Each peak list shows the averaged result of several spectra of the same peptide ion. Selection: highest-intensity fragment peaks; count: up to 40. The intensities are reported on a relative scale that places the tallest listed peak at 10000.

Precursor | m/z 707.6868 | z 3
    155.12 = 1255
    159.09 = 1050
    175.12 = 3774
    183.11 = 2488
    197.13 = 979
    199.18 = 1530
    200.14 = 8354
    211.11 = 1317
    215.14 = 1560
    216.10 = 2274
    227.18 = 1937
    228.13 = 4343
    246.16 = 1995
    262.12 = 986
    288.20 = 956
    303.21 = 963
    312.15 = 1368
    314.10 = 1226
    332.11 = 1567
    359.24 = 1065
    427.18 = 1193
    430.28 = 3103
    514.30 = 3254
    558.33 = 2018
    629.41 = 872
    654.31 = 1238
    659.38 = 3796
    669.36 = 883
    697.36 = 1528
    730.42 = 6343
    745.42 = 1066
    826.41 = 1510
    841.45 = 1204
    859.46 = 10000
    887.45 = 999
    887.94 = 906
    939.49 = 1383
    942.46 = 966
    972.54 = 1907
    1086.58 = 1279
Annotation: 175.12 is y1+ +R | 246.16 is y2+ +A | 359.24 is y3+ +I | 430.28 is y4+ +A | 558.33 is y5+ +Q | 659.38 is y6+ +T | 730.42 is y7+ +A | 859.46 is y8+ +E | 972.54 is y9+ +I | 1086.58 is y10+ +N | 228.13 is b2+ +NL | 841.45 is y8-H2O+ | 211.11 is b2-NH3+ | 654.31 is b6-H2O+ | 200.14 is a2+ | 197.13 is int. TI-H2O | 215.14 is int. TI | 216.10 is int. TN | 314.10 is int. DDT-H2O | 332.11 is int. DDT
What it could be:
  NLDDTIFN[+0.9840]TNIEATQAIAR 0.80
  NLDDTIFNTN[+0.9840]IEATQAIAR 0.15
Protein match: Ribonuclease G (rng, P0A9J0)
Protein positions: 315-333
Protein's organism: Escherichia coli

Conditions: Sample from Escherichia coli. Spectra were acquired by HCD fragmentation.